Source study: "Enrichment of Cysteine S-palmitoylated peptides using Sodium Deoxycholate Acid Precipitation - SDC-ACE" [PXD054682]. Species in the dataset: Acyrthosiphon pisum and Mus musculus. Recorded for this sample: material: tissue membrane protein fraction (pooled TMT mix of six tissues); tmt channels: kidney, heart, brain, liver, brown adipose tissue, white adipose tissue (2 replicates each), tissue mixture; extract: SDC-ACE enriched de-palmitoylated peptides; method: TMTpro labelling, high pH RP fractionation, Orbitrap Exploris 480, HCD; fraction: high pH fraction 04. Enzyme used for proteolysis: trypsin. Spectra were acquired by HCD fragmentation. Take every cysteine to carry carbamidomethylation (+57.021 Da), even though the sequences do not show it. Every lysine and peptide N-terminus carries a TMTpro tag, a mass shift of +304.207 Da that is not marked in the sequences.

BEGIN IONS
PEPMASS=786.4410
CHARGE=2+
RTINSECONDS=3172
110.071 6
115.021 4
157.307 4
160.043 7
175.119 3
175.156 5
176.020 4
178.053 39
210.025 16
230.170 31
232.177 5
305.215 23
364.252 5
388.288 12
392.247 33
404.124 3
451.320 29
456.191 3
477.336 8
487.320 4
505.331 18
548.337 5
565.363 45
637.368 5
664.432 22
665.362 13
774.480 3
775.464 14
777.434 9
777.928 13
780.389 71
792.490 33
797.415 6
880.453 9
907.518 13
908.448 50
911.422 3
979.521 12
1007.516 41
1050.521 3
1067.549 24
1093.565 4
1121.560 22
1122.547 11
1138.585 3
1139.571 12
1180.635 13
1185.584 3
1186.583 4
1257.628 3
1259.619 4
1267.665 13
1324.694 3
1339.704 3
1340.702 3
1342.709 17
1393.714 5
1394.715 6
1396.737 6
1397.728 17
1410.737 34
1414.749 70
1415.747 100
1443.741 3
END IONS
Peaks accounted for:
- b4+, 780.389
- b5+, 908.448
- y2+, 565.363
- b6+, 1007.516
- y4+, 792.490
- b1+, 392.247
- y1+, 451.320
- y6+, 1067.549
- intact tag, 305.215
- b7+, 1121.560
- y3+, 664.432
- b2+, 505.331
- y4-NH3+, 775.464
- y5+, 907.518
- prec-NH3++, 777.928
- b3+, 665.362
- y7+, 1180.635
- a6+, 979.521
- a5+, 880.453
- prec-H2O++, 777.434
- a2+, 477.336
- a1+, 364.252
- a3+, 637.368
- y2-NH3+, 548.337
- b2-H2O+, 487.320
- a7+, 1093.565
- internal CDQ, 404.124
- y6-NH3+, 1050.521
- y4-H2O+, 774.480
Top hit: SICDQVNK, probability 99%
Elemental formula: C54[13C]14H116N14[15N]4O21S
Mass error: +2.6 ppm
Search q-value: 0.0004
Source protein: Caspase-8 (Casp8, O89110)
Organism: Mus musculus
Stretches of unproven order: none